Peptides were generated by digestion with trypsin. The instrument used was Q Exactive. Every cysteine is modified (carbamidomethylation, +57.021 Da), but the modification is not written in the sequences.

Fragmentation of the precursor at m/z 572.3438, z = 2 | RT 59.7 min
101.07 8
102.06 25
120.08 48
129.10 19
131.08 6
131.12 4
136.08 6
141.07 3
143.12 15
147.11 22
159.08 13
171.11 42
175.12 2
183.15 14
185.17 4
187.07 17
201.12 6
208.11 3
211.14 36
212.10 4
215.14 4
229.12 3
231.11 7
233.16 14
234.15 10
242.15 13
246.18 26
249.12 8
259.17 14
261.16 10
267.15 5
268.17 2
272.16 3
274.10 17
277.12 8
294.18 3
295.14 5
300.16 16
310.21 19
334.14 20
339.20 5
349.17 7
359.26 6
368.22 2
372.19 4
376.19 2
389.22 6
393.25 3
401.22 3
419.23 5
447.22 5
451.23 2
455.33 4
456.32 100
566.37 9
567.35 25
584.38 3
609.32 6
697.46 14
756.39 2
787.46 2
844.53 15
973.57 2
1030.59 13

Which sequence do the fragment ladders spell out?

Taking the precursor at m/z 572.3438 with its charge of 2+, we get a neutral mass of 1142.673 Da.

The y ladder begins at 19.018 (water plus a proton) and is read from the C-terminus:
y1 147.11: +128.09 = K
y2 246.18: +99.07 = V
y3 359.26: +113.08 = L/I
y4 456.32: +97.06 = P
y5 584.38: +128.06 = Q
y6 697.46: +113.08 = L/I
y7 844.53: +147.07 = F
y8 973.57: +129.04 = E
y9 1030.59: +57.02 = G
Final y -> MH+: 113.09 = L/I

b series, reading in from the N-terminus, initial value a proton (1.007):
b2 171.11: +170.10 = a mass that would fit A + V, or G + L/I
b3 300.16: +129.05 = E
b4 447.22: +147.06 = F

The peptide matched here is LGEFLQPLVK; its mass is calculated as 1142.670 Da. The mass differences alone cannot distinguish L from I.

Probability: 0.99
Fragment annotation:
ion	m/z
Q immonium	101.07
E immonium	102.06
F immonium	120.08
y1-H2O+	129.10
a2+	143.12
y1+	147.11
b2+	171.11
internal PL-CO	183.15
internal GE	187.07
internal PL	211.14
internal FL-CO	233.16
internal LQ	242.15
y2+	246.18
internal EF-CO	249.12
internal FL	261.16
a3+	272.16
internal EF	277.12
b3+	300.16
internal PLV	310.21
internal GEF	334.14
internal LQP	339.20
y3+	359.26
internal FLQ	389.22
a4+	419.23
b4+	447.22
y4+	456.32
y5-NH3+	567.35
y5+	584.38
y6+	697.46
y7+	844.53
y8+	973.57
y9+	1030.59
Probable co-eluting peptide: TGDLFFIDSK (2+), giving b2+ 159.08, y2+ 234.15, b3+ 274.10, y3+ 349.17, y5+ 609.32, y6+ 756.39